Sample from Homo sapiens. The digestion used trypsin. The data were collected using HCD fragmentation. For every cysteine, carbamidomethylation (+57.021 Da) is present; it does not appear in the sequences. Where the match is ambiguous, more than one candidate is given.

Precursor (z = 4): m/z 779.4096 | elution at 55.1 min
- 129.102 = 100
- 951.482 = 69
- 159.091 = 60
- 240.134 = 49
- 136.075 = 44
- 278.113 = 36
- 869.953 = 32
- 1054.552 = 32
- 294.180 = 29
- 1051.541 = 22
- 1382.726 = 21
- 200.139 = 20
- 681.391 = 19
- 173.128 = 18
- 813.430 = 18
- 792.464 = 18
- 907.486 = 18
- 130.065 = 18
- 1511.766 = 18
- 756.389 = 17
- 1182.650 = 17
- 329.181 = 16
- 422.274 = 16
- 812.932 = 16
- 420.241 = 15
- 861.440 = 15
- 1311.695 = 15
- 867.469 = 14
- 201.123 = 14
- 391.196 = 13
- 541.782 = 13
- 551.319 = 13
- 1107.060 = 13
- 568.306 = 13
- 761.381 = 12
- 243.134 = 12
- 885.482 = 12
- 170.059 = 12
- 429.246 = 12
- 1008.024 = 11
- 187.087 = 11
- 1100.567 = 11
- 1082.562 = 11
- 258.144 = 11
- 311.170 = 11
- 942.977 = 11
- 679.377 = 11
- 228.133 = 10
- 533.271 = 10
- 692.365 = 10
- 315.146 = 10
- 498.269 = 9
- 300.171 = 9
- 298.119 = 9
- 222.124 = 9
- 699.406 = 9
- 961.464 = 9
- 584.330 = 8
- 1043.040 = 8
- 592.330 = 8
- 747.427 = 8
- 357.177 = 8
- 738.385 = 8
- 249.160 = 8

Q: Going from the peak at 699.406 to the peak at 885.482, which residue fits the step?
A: Measured gap 186.076 versus residue mass 186.079: a match to tryptophan (W).

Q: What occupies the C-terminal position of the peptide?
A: K, lysine.

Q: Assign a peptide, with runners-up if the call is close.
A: EKAKELWQSIYNLEAEKFDLQEKFK [0.99]

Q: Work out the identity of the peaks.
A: y2 +FK = 294.180, y3 +K = 422.274, y4 +E = 551.319, y5 +Q = 679.377, y6 +L = 792.464, y7 +D = 907.486, y8 +F = 1054.552, y9 +K = 1182.650, y10 +E = 1311.695, y11 +A = 1382.726, y12 +E = 1511.766, y12²⁺ = 756.389, y13²⁺ +L = 812.932, y14²⁺ +N = 869.953, y15²⁺ +Y = 951.482, y16²⁺ +I = 1008.024, y17²⁺ +S = 1051.541, b2 +EK = 258.144, b3 +A = 329.181, b6 +KEL = 699.406, b7 +W = 885.482, b9 +QS = 1100.567, y1-H2O = 129.102, y14-NH3²⁺ = 861.440, y15-NH3²⁺ = 942.977, y17-NH3²⁺ = 1043.040, y18-NH3²⁺ = 1107.060, b2-H2O = 240.134, b3-H2O = 311.170, b5-H2O = 568.306, b6-H2O = 681.391, b7-H2O = 867.469, b8-H2O²⁺ = 498.269, b9-H2O = 1082.562, b9-H2O²⁺ = 541.782, internal SI-CO = 173.128, internal KA = 200.139, internal SI = 201.123, internal NL = 228.133, internal EL = 243.134, internal YN = 278.113, internal LW = 300.171, internal WQ = 315.146, internal NLE = 357.177, internal IYN = 391.196, internal QEKF = 533.271, Y immonium = 136.075, W immonium = 159.091, y13²⁺ 13C = 813.430